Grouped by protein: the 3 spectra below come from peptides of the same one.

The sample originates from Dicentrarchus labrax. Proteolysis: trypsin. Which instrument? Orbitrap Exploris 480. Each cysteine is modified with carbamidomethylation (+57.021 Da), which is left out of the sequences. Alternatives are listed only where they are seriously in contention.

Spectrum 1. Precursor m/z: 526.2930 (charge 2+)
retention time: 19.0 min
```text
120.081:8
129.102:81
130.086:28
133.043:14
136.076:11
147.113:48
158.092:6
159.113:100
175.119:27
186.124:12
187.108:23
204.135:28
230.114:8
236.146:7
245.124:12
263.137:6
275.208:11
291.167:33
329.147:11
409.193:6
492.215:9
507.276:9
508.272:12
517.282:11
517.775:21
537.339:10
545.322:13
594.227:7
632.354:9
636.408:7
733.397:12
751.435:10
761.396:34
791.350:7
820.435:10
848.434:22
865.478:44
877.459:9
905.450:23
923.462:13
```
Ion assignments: y1+ +K at 147.113, y2+ +K at 275.208, y4+ +YV at 537.339, y5+ +V at 636.408, y6+ +D at 751.435, y7+ +N at 865.478, b2+ +SV at 187.108, y1-H2O+ at 129.102, y1-NH3+ at 130.086, a2+ at 159.113, parent-NH3++ at 517.775, int VY at 263.137, int VND at 329.147, imm Y at 136.076
What it could be:
1. SVNDVYVKK (99%)

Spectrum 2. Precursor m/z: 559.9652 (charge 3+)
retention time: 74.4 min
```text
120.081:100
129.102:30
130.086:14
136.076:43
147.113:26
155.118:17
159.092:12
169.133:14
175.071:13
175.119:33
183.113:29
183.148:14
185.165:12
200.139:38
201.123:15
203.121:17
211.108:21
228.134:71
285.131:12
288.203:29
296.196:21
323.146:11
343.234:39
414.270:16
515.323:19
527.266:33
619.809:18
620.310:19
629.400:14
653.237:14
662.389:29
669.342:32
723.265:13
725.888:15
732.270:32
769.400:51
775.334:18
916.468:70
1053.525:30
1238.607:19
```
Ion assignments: y1+ +R at 175.119, y6+ at 769.400, y7+ +F at 916.468, y8+ +H at 1053.525, y8++ at 527.266, y10+ +NA at 1238.607, y10++ at 619.809, y11++ +V at 669.342, y12++ +I at 725.888, b2+ +LN at 228.134, b2-NH3+ at 211.108, a2+ at 200.139, int NAH at 323.146, imm F at 120.081, imm Y at 136.076, y10++ isotope at 620.310
What it could be:
1. LNIVNAHFGFNLYR (99%)

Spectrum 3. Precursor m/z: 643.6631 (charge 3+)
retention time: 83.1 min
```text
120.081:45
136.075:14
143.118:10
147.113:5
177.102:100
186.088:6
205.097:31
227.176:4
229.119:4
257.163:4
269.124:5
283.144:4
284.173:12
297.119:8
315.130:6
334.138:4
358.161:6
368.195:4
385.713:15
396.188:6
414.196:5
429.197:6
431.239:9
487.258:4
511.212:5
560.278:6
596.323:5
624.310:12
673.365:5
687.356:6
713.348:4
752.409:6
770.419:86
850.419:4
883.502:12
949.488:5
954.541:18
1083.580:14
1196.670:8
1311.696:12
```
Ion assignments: y1+ +K at 147.113, y2+ +H at 284.173, y3+ +F at 431.239, y4+ +E at 560.278, y5+ +L at 673.365, y6+ +P at 770.419, y6++ at 385.713, y7+ +I at 883.502, y8+ +A at 954.541, y9+ +E at 1083.580, y10+ +L at 1196.670, y11+ +D at 1311.696, b2+ +GF at 205.097, b3+ +E at 334.138, y6-H2O+ at 752.409, a2+ at 177.102, int GGA at 186.088, int DL at 229.119, int EGGA at 315.130, int DLE at 358.161, int DLEA at 429.197, int PLEF at 487.258, int PLEFH at 624.310, imm F at 120.081
What it could be:
1. GFEGGAVDLEAIPLEFHK (99%)

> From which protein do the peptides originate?
Serpin peptidase inhibitor, clade D (heparin cofactor), member 1 (serpind1, A0A8C4F9N2).

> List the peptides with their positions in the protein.
GFEGGAVDLEAIPLEFHK (37-54), LNIVNAHFGFNLYR (131-144), SVNDVYVKK (225-233).

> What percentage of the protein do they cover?
41 of 507 residues covered (8%).